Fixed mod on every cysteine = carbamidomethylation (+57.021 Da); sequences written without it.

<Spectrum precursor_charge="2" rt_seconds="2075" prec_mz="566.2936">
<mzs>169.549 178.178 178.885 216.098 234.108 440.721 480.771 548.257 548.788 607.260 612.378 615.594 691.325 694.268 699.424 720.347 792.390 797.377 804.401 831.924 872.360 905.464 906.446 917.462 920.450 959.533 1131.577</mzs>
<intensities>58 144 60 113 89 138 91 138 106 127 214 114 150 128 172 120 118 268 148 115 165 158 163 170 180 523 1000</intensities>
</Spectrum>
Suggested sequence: GDPYSPGAVLR 90%
Modifications: none
Elemental formula: C50H78N14O16
Calculated mass: 1130.5720 Da
Precursor mass error: +0.6 ppm
Explained intensity: 38%
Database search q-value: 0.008
From protein: Ubiquitin carboxyl-terminal hydrolase 30 homolog (Usp30, Q9W462)
Position in protein: 100-110
Taxon: Drosophila melanogaster
Order taken from the database: G1-D2, P3-Y4, P6-R11
Identified fragments: 612.38 = y(6); 699.42 = y(7); 959.53 = y(9); 1131.58 = precursor

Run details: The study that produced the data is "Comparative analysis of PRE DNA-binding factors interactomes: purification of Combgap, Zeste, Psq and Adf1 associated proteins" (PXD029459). The sample was taken from Drosophila melanogaster. The sample: strain: S2 cells; material: nuclear extract; extract: immunoprecipitation eluate. The peptides result from digestion with trypsin. Mass spectrometer: Orbitrap Fusion Lumos.